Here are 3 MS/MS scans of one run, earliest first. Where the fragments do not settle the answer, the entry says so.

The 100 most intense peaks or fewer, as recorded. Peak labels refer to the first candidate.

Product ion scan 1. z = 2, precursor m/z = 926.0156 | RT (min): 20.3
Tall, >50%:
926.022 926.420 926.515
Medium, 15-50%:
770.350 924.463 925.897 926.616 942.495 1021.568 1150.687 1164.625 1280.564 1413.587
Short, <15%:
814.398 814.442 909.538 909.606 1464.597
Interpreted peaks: y8 909.54; y10 1150.69; b7 814.44; b8 942.50
Leading candidate: TDKVQELQPDPIVQLK
Match confidence: 0.60
Other candidates: none
Neutral mass: 1850.017 Da

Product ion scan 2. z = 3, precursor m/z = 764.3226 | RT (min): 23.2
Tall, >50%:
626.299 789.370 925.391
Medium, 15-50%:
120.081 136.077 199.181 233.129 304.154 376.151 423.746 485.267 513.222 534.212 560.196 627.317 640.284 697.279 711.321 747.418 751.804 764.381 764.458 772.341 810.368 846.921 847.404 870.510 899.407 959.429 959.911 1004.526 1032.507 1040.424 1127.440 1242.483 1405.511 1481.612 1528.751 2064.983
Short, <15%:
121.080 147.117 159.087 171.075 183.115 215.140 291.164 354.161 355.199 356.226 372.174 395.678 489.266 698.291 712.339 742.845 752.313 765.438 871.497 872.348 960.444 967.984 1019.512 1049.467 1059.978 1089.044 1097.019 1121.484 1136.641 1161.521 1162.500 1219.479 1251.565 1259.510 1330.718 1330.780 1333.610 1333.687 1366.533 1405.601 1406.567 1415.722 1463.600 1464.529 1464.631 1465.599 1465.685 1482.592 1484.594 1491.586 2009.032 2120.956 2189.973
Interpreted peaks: y4 534.21; y5 697.28; y6 810.37; y7 925.39; y8 1040.42; y9 1127.44; y10 1242.48; y11 1405.51; y12^2 751.80; b4 513.22; b5 626.30; b6 789.37; b8 1049.47; b10 1251.57; b12 1481.61; y12-H2O 1484.59; b6-NH3 772.34; b12-H2O 1463.60; int PYD 376.15; F immonium 120.08; Y immonium 136.08
Leading candidate: HNFNIYPYDSDDLYDDER
Match confidence: 0.99
Other candidates: none
Mods: none
Calculated monoisotopic mass: 2289.9451 Da
Matched intensity: 43%
Cleavages seen: 11 of 17
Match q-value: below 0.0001
Neutral mass: 2289.946 Da
Stretches of unproven order: H1-N4, D15-R18

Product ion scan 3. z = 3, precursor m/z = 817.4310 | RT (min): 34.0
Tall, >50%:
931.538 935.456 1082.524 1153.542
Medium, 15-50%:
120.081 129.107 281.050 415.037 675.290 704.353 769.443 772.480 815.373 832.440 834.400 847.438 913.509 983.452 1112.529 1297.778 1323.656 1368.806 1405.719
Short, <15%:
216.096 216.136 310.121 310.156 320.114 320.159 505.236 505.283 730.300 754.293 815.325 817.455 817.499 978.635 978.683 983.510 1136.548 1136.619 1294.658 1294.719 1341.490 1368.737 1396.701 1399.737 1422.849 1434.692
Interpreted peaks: y5 505.24; y8 834.40; y9 935.46; y10 1082.52; y11 1153.54; y13 1323.66; b8 931.54; b12 1297.78; b13 1368.81; y11-NH3 1136.55; y14-NH3 1405.72; b8-H2O 913.51; F immonium 120.08
Leading candidate: VAEKLNLYPVGIAFTDLTDSGAR
Match confidence: 0.90
Other candidates: none
Mods: none
Calculated monoisotopic mass: 2449.2853 Da
Matched intensity: 47%
Cleavages seen: 7 of 22
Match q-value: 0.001
Neutral mass: 2449.271 Da
Stretches of unproven order: V1-Y8, P9-V10, G11-I12, D16-T18, D19-R23

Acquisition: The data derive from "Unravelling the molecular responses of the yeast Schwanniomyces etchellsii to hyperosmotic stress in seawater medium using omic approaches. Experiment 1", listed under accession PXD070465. Cells lysed, protein cleaned on 1D SDS-PAGE gel, trypsin digestion; nanoLC C18, 45 min gradient, TripleTOF 6600plus in SWATH mode, spectral library from gel slices. Conditions of this sample: organism: Schwanniomyces etchellsii; strain: CECT 11406; material: yeast cells. Proteins were subjected to digestion with trypsin. Mass spectrometer used: TripleTOF 6600+.